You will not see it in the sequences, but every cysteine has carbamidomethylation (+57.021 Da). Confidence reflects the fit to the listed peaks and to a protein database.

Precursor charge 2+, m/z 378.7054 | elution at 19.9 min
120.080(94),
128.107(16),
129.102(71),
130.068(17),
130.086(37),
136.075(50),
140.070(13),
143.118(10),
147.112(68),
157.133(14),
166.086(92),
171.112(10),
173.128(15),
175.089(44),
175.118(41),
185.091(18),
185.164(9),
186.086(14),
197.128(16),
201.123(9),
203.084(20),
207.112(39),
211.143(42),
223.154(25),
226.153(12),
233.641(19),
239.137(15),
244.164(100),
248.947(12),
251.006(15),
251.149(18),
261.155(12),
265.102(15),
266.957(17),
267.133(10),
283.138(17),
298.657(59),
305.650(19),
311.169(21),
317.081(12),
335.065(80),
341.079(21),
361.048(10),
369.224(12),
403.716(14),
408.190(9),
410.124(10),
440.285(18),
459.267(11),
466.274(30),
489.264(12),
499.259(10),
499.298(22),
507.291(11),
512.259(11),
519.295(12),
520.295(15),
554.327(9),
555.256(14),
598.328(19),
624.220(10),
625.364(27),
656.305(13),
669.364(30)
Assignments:
y1-H2O 129.102
y1-NH3 130.086
y1 147.112
a2 175.089
b2 203.084
y2-H2O 226.153
y2 244.164
internal-ANP 283.138
internal-NPV 311.169
y4 440.285
y5 554.327
y6 625.364
Sequence: MANPVPK
Certainty: very high, 98%
Modified residues: none; Formula: C33H57N9O9S; Matched intensity: 28%; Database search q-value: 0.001; Order taken from the database: P4-V5

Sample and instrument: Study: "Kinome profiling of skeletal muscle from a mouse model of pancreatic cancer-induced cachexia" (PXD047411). Taxon: Mus musculus. Cleavage enzyme: trypsin. These are HCD spectra acquired on Q Exactive HF.